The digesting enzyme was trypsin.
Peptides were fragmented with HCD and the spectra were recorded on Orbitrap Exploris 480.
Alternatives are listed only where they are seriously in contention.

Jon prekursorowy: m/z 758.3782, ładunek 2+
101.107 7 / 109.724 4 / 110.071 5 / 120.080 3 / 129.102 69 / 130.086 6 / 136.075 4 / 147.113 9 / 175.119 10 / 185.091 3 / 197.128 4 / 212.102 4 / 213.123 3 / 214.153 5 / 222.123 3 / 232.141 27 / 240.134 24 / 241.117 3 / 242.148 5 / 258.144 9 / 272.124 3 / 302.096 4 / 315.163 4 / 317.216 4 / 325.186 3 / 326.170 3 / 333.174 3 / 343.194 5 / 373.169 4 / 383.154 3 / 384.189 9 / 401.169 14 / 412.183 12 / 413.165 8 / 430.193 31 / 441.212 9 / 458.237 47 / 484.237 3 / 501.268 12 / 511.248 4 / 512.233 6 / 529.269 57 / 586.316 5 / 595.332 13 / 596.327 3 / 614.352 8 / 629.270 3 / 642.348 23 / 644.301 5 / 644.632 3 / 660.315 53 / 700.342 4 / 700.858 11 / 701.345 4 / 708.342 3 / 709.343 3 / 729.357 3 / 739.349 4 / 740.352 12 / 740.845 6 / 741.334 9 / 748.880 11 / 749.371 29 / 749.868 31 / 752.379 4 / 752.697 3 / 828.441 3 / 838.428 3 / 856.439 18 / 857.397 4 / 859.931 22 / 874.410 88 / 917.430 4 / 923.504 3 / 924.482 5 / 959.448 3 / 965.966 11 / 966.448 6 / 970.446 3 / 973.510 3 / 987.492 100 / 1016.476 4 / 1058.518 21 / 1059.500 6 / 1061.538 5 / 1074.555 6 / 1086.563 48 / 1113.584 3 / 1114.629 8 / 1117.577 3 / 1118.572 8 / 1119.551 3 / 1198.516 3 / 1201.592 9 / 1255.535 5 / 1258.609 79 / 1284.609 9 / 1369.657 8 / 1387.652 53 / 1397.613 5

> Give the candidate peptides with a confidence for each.
KEGDVLDVMAPEGR
Conf.: 99%

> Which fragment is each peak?
y1 175.119; y2 232.141; y4 458.237; y6 660.315; y8 874.410; y10 1086.563; y11 1201.592; y12 1258.609; y13 1387.652; b2 258.144; b3 315.163; b4 430.193; b5 529.269; b6 642.348; b8 856.439; b9 987.492; b10 1058.518; b12 1284.609; y4-NH3 441.212; y13-H2O 1369.657; b2-H2O 240.134; b2-NH3 241.117; b4-H2O 412.183; b4-NH3 413.165; b5-H2O 511.248; b5-NH3 512.233; b7-NH3 740.352; b8-H2O 838.428; b9-NH3 970.446; a1 101.107; a5 501.268; a6 614.352; precursor-H2O^2 749.371; precursor-NH3^2 749.868; GDV internal 272.124; EGD internal 302.096; EGDV internal 401.169